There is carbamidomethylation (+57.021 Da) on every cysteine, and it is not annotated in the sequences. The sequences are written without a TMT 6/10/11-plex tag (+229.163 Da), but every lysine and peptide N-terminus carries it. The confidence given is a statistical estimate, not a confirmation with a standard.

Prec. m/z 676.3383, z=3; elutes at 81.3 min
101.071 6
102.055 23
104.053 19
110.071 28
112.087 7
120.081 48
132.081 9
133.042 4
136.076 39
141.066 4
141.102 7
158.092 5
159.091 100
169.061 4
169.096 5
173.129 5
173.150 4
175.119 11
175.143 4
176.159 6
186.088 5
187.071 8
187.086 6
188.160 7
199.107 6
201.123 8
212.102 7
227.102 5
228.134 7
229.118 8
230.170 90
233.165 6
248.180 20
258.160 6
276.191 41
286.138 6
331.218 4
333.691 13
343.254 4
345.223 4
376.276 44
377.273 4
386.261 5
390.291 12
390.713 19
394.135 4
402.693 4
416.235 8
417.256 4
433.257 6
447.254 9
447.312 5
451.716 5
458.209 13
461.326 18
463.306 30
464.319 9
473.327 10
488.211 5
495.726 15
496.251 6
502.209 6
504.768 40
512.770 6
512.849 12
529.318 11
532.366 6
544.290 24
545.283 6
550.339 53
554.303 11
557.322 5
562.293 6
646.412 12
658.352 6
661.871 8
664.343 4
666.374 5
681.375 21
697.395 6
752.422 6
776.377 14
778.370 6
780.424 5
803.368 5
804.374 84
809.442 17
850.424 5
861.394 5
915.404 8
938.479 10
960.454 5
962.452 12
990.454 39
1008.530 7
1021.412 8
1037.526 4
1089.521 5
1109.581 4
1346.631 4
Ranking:
* EGQMEWVEGAMSSK: 0.99
PTMs: only the fixed ones
Molecular formula: C81[13C]8H141N19[15N]2O28S2
Mass error: +1.2 ppm
Bonds covered: 11 of 13
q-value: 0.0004
From protein: Thyroxine-binding globulin (SERPINA7, Q9TT36)
Position in protein: 272-285
Species: Bos taurus
Observed mass: 2025.993 Da
Stretches of unproven order: E1-G2, M4-E5
Peak identities:
101.071  imm(Q)
102.055  imm(E)
104.053  imm(M)
159.091  imm(W)
230.170  intact tag
286.138  internal VEG
331.218  a_1+
376.276  y_1+
416.235  b_2+
463.306  y_2+
544.290  b_3+
550.339  y_3+
664.343  y_4-NH3+
681.375  y_4+
752.422  y_5+
776.377  a_5+
804.374  b_5+
809.442  y_6+
938.479  y_7+
962.452  a_6+
990.454  b_6+
1089.521  b_7+
1346.631  b_10+

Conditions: organism=Bos taurus. Conditions of this sample: strain: Holstein; material: blood plasma. Protease used: trypsin. Instrument for these spectra: Q Exactive Plus.